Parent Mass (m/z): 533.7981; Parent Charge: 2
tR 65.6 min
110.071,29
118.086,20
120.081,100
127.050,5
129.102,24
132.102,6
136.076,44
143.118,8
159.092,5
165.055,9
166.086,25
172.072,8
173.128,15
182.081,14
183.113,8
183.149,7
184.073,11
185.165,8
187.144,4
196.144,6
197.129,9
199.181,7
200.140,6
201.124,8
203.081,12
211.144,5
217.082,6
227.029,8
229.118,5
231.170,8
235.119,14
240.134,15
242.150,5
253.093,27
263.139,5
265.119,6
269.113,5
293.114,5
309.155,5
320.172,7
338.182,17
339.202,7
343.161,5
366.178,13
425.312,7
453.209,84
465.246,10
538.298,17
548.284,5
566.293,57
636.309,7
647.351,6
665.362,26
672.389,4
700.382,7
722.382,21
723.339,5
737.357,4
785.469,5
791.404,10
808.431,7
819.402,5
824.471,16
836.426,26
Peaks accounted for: 118.086 [y1], 231.170 [y2], 201.124 [b2], 338.182 [b3], 453.209 [b4], 566.293 [b5], 665.362 [b6], 722.382 [b7], 836.426 [b8], 183.113 [b2-H2O], 320.172 [b3-H2O], 548.284 [b5-H2O], 647.351 [b6-H2O], 819.402 [b8-NH3], 173.128 [a2], 538.298 [a5], 808.431 [a8], 366.178 [int(LHD)], 465.246 [int(HDIV)], 110.071 [Imm-H]
First choice: SLHDIVGNLV
Estimated confidence: 0.99
Other candidates: nothing close
Share of listed intensity explained: 44%
Cleavages seen: 8 of 9
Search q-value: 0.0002
Neutral mass: 1065.582 Da

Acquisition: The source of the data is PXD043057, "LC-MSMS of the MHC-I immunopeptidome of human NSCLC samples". The sample material stems from Homo sapiens. Sample details: material: lung tumor tissue; clinical group: non-small cell lung carcinoma; extract: MHC class I immunoprecipitation (W6/32), eluted peptides. Peptides analyzed as is, no protease digest. Instrument of acquisition: orbitrap.